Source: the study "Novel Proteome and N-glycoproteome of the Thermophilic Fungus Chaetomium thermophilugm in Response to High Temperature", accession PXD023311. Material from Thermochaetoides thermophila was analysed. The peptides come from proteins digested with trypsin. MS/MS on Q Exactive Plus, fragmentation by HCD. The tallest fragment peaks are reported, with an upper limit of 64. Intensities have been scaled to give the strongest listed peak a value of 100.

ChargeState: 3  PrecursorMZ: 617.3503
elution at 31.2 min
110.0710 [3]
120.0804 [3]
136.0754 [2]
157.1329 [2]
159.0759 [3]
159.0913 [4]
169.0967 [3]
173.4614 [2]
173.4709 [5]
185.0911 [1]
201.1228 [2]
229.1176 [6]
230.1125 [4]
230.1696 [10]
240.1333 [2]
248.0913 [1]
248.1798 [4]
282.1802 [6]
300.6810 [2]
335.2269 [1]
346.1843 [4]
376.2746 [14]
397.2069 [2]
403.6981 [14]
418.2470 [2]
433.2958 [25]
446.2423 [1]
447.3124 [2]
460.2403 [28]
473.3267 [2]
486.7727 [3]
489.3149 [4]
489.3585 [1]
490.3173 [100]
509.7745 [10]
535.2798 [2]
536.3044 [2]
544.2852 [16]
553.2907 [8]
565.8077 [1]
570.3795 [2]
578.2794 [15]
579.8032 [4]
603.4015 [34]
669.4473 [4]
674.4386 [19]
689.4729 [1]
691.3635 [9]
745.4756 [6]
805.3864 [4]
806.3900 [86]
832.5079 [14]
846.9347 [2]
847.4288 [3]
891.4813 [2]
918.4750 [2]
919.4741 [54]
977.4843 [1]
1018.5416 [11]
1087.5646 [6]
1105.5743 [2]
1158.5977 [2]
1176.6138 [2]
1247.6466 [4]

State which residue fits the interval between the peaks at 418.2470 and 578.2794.
The distance between the peaks is 160.0324, which fits the residue mass of cysteine (C) with carbamidomethylation, 160.0306.

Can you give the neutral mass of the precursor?
M = (m/z − 1.00728) × 3 = 1849.029 Da.

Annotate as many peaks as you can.
376.2746 = y1; 433.2958 = y2; 490.3173 = y3; 603.4015 = y4; 674.4386 = y5; 745.4756 = y6; 832.5079 = y7; 418.2470 = b2; 578.2794 = b3; 691.3635 = b4; 806.3900 = b5; 919.4741 = b6; 1018.5416 = b7; 1105.5743 = b8; 1176.6138 = b9; 1247.6466 = b10; 1087.5646 = b8-H2O; 1158.5977 = b9-H2O; 891.4813 = a6; 159.0759 = int(SA); 201.1228 = int(ID-CO); 229.1176 = int(ID); 230.1125 = int(SAA); 230.1696 = cleaved tag

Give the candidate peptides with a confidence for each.
(tmt)-STC(cam)IDLVSAALGGK(tmt)
Match confidence: very strong, 99%

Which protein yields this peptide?
allantoicase (CTHT_0002780, G0RZF5, Chaetomium thermophilum), residues 27 to 40.